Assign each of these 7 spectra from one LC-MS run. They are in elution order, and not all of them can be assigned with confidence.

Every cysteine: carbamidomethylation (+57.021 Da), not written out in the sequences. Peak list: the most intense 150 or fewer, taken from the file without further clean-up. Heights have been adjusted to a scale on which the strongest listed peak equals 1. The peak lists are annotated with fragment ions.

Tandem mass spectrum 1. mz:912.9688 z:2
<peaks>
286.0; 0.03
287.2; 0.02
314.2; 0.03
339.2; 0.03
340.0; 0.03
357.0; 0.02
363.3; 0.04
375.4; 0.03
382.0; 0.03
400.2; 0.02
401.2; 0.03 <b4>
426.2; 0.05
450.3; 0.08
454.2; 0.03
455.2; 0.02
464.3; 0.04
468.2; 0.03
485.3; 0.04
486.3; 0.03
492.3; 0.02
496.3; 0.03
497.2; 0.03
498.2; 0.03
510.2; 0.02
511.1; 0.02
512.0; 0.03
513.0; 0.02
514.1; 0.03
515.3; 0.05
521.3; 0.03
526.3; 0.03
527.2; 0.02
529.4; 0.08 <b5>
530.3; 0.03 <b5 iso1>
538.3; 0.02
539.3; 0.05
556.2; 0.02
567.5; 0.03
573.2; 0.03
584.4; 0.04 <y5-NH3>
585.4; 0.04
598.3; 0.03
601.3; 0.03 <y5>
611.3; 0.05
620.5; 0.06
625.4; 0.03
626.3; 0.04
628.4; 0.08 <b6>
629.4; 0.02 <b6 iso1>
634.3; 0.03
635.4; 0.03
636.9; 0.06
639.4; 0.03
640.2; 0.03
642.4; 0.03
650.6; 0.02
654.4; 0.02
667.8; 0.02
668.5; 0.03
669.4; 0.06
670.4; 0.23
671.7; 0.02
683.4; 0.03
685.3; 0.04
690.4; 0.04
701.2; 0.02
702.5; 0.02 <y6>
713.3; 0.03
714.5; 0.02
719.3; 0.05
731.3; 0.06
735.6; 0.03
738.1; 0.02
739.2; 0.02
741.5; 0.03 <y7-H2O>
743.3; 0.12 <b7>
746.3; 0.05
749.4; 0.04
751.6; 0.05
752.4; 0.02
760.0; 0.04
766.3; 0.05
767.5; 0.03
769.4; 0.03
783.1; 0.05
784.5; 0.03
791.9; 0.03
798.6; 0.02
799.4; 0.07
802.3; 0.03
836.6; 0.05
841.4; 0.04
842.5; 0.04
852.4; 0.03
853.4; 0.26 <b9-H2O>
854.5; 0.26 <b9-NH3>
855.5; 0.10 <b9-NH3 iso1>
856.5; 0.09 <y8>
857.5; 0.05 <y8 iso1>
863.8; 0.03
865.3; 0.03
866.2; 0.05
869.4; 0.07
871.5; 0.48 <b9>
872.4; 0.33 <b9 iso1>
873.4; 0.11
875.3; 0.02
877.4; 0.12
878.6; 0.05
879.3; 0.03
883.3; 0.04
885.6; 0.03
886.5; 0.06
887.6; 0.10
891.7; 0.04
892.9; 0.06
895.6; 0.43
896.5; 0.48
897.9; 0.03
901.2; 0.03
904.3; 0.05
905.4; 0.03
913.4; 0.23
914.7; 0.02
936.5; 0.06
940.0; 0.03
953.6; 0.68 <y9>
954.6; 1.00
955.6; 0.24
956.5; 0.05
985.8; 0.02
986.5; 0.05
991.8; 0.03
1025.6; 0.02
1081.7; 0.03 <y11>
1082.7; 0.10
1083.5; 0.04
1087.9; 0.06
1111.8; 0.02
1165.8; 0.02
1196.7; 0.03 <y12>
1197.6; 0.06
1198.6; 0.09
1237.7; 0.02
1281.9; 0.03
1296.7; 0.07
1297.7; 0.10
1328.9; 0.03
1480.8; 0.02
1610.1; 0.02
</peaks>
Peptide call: TADIQVDGAPPGTQQAVR isolated at M+1
Chance of being right: 40%
Alternative assignments: TADIQVDGAPPGTQQ(+0.98)AVR (20%); TADIQVDGAPPGTQ(+0.98)QAVR (15%)
Either deamidation, or the instrument picked a heavier isotope.

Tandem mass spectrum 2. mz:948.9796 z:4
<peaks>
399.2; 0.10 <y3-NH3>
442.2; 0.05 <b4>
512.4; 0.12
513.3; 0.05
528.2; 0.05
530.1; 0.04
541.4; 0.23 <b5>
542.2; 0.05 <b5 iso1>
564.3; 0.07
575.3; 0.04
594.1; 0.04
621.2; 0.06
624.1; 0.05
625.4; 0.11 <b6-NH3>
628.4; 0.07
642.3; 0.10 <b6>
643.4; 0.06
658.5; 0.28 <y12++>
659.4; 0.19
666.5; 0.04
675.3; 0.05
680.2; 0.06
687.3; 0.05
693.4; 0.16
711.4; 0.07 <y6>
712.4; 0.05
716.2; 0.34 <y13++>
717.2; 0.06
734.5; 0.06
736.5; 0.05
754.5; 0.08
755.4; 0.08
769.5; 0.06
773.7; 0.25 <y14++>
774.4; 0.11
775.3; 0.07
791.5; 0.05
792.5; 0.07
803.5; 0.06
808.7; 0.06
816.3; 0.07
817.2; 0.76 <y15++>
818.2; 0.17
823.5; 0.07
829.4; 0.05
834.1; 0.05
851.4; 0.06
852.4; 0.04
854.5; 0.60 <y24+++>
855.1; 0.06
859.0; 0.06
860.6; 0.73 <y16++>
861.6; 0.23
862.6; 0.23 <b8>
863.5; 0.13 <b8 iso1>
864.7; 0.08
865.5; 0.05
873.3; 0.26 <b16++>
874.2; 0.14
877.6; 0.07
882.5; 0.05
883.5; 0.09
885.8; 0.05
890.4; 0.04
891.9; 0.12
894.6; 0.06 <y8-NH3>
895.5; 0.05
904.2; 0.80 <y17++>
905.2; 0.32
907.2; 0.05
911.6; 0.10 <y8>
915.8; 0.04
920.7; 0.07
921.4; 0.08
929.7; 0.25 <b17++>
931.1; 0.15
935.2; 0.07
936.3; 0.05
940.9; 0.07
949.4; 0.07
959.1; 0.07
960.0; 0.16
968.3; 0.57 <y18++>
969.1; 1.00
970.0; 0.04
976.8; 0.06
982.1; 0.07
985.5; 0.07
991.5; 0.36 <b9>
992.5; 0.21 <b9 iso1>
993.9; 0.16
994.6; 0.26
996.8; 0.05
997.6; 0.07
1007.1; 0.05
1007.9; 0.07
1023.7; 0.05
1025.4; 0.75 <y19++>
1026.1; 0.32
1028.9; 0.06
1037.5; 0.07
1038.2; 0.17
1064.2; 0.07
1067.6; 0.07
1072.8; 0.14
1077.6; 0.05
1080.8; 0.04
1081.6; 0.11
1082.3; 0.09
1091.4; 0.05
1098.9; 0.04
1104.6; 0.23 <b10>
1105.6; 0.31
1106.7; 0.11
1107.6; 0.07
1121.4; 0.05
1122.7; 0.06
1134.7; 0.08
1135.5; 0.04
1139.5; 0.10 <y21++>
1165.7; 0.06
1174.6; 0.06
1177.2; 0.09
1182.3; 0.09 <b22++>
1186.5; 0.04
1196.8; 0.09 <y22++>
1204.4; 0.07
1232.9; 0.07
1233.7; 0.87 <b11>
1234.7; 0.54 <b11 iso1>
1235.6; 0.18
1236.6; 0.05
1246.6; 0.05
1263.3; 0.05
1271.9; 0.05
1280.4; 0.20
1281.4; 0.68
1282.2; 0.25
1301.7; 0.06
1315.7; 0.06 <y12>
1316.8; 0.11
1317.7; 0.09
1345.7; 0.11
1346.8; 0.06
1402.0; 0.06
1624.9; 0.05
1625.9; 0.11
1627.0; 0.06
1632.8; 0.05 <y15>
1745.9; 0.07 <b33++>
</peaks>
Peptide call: KLAEVTGYEIEPADDLIESSSDN(+0.98)GAYITVHSAIKR
Chance of being right: 95%

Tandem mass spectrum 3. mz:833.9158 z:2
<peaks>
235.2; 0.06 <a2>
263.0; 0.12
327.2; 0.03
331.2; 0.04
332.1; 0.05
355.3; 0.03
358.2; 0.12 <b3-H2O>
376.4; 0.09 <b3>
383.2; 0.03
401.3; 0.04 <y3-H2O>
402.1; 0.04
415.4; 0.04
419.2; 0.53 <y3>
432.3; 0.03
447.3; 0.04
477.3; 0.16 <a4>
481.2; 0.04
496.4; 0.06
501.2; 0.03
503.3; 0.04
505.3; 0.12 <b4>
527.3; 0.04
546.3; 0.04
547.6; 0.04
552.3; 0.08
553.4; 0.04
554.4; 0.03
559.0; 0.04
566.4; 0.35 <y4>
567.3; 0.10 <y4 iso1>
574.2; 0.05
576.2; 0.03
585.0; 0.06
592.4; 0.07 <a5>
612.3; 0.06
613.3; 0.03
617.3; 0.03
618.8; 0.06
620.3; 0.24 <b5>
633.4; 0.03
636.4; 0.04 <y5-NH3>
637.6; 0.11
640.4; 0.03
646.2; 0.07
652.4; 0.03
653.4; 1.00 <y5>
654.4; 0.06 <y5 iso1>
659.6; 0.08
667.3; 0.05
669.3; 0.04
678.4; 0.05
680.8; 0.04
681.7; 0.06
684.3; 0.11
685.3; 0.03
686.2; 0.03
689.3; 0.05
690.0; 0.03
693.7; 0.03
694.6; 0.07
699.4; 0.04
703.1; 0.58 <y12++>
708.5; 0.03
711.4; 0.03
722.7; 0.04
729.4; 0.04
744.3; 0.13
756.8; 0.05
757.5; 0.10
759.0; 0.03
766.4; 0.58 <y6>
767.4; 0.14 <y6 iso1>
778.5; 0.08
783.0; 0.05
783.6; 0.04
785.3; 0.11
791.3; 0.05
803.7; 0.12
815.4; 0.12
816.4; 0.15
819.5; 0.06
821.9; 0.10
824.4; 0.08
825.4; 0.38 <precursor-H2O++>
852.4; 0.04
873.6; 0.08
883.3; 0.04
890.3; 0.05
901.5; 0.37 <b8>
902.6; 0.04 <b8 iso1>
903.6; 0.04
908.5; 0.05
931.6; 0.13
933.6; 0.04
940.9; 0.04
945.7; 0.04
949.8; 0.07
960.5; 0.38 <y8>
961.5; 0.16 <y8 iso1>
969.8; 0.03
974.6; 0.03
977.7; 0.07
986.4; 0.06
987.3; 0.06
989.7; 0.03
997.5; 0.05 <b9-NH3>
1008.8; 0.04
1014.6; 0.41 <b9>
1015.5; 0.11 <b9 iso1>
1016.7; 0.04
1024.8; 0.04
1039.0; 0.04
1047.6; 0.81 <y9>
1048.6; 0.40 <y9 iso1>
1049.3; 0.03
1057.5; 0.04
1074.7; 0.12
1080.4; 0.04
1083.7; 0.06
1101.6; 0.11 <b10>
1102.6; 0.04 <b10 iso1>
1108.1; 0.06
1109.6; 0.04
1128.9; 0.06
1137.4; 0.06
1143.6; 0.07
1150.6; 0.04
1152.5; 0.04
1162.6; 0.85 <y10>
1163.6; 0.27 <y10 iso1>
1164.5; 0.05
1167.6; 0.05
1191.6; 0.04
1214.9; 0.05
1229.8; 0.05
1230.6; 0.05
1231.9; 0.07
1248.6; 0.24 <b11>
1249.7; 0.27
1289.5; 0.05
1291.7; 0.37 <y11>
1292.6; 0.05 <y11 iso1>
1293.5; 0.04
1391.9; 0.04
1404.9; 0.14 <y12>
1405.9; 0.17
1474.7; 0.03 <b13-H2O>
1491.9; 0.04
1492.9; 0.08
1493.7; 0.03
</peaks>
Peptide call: YVLEN(+0.98)SGHLSFPFR
Chance of being right: 98%

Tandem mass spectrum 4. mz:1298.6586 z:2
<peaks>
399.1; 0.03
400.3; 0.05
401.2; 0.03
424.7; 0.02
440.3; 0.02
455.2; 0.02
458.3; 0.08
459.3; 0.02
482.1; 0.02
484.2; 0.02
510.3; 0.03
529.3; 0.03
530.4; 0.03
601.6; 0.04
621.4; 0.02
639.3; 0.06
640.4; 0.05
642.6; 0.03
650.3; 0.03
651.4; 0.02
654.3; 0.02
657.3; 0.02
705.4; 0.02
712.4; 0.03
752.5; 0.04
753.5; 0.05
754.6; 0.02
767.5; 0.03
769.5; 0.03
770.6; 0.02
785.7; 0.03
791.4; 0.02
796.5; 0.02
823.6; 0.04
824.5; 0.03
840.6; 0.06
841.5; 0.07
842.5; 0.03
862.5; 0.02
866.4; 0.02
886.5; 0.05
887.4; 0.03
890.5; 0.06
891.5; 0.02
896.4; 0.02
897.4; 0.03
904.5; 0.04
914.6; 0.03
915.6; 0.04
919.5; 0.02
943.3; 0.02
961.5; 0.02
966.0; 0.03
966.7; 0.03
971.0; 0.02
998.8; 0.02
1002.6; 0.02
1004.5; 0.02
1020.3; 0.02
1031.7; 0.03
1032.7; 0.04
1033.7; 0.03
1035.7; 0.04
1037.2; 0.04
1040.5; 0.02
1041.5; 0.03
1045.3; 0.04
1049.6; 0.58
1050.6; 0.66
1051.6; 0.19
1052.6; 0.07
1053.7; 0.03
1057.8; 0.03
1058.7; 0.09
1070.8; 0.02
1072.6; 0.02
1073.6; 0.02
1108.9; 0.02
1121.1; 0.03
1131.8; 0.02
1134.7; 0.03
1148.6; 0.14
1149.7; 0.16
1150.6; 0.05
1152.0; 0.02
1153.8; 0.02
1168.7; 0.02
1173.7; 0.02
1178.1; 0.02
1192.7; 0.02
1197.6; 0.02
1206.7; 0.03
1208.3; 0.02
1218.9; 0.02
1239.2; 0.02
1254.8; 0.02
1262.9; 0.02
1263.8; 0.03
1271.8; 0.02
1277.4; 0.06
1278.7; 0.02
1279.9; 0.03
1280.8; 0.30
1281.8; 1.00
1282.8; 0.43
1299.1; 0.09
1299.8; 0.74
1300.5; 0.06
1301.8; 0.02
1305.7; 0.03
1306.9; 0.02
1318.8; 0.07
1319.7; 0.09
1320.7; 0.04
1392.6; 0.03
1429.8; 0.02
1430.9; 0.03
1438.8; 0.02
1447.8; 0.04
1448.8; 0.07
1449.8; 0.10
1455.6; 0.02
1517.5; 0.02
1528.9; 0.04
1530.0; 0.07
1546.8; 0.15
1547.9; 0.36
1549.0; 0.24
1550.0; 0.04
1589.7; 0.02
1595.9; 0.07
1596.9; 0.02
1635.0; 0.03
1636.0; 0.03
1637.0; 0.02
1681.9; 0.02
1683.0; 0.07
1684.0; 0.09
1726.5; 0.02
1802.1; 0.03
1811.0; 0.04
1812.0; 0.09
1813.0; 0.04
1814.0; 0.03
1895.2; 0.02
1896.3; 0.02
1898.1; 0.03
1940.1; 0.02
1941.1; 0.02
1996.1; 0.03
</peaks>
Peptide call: none found

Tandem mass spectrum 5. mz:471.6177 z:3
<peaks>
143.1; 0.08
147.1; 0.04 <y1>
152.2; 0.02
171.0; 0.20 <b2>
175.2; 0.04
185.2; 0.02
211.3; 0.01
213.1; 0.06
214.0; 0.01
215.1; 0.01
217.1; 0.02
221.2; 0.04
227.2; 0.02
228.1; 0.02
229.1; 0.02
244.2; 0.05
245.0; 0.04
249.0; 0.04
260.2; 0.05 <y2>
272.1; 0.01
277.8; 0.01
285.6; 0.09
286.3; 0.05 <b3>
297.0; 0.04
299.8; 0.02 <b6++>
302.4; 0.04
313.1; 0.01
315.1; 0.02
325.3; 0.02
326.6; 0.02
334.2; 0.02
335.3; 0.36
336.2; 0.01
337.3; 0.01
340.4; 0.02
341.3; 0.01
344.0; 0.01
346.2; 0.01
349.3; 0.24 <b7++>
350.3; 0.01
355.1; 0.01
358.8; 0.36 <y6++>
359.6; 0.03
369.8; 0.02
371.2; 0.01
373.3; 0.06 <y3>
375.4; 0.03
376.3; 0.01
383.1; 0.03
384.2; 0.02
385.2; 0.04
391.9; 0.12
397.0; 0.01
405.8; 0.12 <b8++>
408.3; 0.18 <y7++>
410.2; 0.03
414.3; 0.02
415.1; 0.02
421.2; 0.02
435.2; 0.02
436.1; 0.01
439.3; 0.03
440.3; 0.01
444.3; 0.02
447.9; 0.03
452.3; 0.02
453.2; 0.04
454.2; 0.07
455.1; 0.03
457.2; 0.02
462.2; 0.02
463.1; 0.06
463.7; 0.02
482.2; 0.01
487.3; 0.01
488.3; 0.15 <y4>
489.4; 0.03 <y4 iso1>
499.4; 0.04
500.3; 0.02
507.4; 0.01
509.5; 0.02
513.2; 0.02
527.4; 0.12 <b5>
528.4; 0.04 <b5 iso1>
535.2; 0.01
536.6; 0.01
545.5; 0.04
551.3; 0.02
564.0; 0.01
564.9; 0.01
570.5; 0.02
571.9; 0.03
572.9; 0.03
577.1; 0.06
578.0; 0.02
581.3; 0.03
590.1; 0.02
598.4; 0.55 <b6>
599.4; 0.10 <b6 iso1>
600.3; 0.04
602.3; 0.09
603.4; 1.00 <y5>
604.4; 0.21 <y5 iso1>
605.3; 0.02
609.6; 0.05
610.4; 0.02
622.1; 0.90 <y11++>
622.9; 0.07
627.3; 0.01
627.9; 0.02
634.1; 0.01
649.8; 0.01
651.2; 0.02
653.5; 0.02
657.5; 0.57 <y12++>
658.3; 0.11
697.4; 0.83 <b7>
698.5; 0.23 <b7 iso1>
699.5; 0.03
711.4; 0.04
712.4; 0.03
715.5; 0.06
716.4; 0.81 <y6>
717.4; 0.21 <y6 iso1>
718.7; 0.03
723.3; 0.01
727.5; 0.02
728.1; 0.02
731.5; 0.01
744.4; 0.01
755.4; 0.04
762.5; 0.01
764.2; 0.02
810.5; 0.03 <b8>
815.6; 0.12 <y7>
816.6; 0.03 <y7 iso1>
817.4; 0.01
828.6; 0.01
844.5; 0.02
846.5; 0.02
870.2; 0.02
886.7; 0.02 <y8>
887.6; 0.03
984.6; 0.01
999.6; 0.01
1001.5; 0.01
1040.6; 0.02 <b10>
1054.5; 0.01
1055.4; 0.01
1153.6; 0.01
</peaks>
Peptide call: VADKLAVIDN(+0.98)LLK
Chance of being right: 99%

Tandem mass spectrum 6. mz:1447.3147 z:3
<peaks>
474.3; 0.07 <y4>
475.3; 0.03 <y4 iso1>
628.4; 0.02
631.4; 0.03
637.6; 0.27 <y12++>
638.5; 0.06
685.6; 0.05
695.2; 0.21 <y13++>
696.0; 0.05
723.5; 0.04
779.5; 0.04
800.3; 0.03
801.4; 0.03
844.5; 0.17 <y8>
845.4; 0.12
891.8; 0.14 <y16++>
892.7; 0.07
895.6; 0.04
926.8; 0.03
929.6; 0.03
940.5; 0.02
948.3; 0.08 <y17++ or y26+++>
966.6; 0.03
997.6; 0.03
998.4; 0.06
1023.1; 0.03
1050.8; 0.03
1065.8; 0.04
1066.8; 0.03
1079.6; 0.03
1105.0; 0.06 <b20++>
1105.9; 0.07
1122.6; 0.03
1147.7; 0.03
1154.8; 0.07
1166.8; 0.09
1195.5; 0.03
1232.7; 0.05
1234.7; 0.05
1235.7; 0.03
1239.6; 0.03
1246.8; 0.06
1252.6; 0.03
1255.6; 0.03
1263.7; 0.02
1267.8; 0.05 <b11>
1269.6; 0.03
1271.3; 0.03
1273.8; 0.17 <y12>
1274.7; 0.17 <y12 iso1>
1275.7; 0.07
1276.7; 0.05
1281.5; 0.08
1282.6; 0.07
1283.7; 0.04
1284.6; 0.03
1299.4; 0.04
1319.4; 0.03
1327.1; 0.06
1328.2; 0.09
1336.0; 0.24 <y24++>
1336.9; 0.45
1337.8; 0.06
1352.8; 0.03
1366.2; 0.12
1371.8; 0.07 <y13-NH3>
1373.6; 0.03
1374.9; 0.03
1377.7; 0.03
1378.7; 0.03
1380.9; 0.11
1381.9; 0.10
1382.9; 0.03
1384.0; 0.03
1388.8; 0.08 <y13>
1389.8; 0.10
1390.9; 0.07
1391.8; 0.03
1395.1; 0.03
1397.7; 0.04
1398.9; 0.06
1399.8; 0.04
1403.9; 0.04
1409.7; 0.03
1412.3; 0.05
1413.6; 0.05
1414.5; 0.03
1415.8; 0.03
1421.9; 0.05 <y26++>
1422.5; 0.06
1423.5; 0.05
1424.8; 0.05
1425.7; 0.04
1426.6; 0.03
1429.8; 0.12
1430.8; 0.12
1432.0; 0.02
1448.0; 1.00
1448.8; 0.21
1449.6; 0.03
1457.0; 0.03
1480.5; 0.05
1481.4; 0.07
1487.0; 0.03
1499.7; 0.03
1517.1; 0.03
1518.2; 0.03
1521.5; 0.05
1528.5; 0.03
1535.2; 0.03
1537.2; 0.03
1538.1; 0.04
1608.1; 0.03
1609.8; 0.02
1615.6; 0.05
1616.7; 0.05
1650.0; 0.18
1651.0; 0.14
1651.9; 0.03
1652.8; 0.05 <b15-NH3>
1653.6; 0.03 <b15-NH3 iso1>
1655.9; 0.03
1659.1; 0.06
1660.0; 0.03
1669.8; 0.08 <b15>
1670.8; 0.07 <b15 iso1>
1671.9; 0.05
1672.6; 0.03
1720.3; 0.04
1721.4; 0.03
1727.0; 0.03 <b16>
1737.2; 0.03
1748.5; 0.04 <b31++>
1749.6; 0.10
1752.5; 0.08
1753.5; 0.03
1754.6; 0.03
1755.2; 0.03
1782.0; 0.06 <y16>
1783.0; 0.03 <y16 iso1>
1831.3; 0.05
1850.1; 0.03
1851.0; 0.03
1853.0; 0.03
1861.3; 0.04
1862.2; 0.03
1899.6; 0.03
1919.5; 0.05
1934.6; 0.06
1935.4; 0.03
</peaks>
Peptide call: MNPYNSMWSGVTEGDGPQEQHVIFMDN(+0.98)GRTDALADELGR isolated at M+1
Chance of being right: 30%
Alternative assignments: MNPYNSMWSGVTEGDGPQEQ(+0.98)HVIFMDN(+0.98)GRTDALADELGR (15%); MNPYNSMWSGVTEGDGPQ(+0.98)EQHVIFMDN(+0.98)GRTDALADELGR (10%)

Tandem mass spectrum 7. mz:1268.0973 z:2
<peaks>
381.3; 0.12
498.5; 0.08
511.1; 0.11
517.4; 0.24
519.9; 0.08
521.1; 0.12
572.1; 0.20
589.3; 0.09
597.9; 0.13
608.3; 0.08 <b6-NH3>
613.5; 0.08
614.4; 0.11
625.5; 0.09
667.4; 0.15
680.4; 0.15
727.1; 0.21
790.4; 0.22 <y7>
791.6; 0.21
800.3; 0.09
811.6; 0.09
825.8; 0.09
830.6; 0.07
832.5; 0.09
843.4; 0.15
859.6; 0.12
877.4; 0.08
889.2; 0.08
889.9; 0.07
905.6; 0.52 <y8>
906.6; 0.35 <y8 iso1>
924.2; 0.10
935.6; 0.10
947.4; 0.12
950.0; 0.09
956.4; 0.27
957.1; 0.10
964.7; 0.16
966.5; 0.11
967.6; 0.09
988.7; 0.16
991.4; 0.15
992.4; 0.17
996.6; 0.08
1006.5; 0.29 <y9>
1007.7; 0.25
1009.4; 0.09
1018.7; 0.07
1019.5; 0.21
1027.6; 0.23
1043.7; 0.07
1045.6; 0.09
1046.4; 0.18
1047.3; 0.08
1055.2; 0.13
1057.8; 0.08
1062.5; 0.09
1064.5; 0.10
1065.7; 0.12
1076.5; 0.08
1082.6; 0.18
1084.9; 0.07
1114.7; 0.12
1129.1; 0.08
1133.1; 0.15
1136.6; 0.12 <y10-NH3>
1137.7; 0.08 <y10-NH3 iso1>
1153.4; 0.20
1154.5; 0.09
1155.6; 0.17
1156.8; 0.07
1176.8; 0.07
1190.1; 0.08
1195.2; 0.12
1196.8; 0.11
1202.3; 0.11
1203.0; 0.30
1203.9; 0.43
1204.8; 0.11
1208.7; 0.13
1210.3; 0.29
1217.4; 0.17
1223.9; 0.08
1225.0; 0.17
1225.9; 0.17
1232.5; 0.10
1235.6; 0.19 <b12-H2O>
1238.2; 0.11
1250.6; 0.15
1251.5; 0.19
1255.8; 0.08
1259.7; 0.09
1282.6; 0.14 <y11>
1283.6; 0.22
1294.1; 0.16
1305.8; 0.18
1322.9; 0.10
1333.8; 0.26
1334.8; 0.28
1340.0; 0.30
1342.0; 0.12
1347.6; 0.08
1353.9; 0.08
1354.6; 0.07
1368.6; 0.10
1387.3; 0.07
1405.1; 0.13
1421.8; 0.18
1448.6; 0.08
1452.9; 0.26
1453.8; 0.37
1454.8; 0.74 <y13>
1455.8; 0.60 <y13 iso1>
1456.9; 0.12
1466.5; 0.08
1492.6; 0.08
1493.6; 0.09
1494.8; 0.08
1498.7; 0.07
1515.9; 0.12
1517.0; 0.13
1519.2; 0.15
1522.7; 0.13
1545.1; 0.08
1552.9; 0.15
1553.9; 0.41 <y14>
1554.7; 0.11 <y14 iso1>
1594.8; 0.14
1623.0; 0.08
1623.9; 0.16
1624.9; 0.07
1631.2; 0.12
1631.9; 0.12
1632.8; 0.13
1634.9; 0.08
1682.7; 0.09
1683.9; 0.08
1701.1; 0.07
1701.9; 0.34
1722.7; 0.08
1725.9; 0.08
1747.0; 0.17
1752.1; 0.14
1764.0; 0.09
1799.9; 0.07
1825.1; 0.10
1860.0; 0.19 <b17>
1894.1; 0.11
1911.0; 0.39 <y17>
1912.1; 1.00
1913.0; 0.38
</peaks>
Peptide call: DSTYSAPLFVTAEFTN(+0.98)NETGEIK
Chance of being right: 60%
Alternative assignments: DSTYSAPLFVTAEFTNN(+0.98)ETGEIK (35%)
Positional isomers that this scan does not fully resolve.

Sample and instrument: Species of origin: Cutibacterium granulosum DSM 20700. Protease for the digest: trypsin. The fragmentation method was CID, and the measurements were made on Orbitrap Fusion Lumos. Fragment masses are of low resolution, good to about 0.5 m/z.